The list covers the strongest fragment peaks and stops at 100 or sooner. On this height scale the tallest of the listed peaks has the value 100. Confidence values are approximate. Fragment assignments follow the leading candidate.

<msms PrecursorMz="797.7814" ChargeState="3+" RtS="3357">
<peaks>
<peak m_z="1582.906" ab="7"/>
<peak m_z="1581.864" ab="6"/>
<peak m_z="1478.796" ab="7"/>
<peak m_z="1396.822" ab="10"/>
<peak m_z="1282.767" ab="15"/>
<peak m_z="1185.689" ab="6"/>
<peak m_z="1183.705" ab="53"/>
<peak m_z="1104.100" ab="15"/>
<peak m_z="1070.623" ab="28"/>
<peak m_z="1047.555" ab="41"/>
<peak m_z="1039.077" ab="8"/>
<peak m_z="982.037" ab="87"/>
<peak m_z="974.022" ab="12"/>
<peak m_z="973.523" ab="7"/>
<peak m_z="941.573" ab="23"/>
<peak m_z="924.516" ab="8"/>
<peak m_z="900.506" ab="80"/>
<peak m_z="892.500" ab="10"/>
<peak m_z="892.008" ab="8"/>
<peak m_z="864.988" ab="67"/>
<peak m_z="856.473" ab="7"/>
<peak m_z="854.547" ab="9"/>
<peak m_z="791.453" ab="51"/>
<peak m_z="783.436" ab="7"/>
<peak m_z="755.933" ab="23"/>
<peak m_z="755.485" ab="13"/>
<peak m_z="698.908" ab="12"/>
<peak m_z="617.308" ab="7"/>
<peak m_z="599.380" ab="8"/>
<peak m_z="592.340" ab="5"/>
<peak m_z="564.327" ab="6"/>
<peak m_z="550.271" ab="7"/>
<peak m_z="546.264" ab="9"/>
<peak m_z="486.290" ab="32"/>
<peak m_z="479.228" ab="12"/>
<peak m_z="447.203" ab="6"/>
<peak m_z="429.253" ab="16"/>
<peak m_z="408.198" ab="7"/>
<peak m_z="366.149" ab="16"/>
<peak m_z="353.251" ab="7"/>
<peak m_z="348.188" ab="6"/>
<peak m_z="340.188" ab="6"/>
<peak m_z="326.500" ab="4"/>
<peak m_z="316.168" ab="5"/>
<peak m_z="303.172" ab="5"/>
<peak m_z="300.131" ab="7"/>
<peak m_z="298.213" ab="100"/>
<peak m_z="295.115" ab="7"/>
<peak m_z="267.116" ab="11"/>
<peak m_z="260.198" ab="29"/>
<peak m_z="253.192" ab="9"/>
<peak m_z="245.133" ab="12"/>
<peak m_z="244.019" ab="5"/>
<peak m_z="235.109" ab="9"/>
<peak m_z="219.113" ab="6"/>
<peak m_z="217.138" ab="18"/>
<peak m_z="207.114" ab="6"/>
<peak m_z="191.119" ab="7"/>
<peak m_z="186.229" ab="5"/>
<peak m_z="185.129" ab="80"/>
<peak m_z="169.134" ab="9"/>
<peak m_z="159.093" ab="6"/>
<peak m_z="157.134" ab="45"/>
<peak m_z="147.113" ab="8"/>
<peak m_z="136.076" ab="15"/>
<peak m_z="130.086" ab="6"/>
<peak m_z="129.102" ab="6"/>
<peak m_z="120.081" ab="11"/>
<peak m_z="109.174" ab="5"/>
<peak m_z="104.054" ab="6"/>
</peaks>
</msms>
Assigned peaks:
147.113: y1 +K
260.198: y2 +L
486.290: y4 +PE
599.380: y5 +I
755.485: y6 +R
854.547: y7 +V
941.573: y8 +S
1070.623: y9 +E
1183.705: y10 +L
1282.767: y11 +V
1396.822: y12 +N
698.908: y12^2
755.933: y13^2 +N
791.453: y14^2 +A
864.988: y15^2 +F
900.506: y16^2 +A
982.037: y17^2 +Y
1047.555: y18^2 +M
1104.100: y19^2 +L
185.129: b2 +AL
298.213: b3 +L
429.253: b4 +M
129.102: y1-H2O
130.086: y1-NH3
856.473: y15-NH3^2
973.523: y17-NH3^2
157.134: a2
191.119: internal AF-CO
207.114: internal YA-CO
217.138: internal LM-CO
219.113: internal AF
235.109: internal YA
245.133: internal LM
300.131: internal ANN
340.188: internal IPE
366.149: internal MYA
408.198: internal LMY
104.054: Imm-M
120.081: Imm-F
136.076: Imm-Y
974.022: y17-NH3^2 13C
Peptide call: ALLMYAFANNVLESVRIPELK
Assignment confidence: strong, 90%
Other candidates: none found
Elemental formula: C110H179N27O30S
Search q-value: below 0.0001
Taxon: Cellulophaga lytica

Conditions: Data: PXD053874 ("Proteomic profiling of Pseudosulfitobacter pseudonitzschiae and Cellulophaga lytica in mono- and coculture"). Species in the dataset: Cellulophaga lytica and Pseudosulfitobacter pseudonitzschiae. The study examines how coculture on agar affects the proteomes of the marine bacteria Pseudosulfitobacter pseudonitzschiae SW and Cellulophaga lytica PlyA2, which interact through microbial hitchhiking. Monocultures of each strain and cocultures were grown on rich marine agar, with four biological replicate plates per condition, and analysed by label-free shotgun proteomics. Experimental condition: material: cells from agar colonies; medium: RMAR agar (1.2% agar). Enzyme: trypsin. MS2 spectra: HCD, acquired on Orbitrap Exploris 480.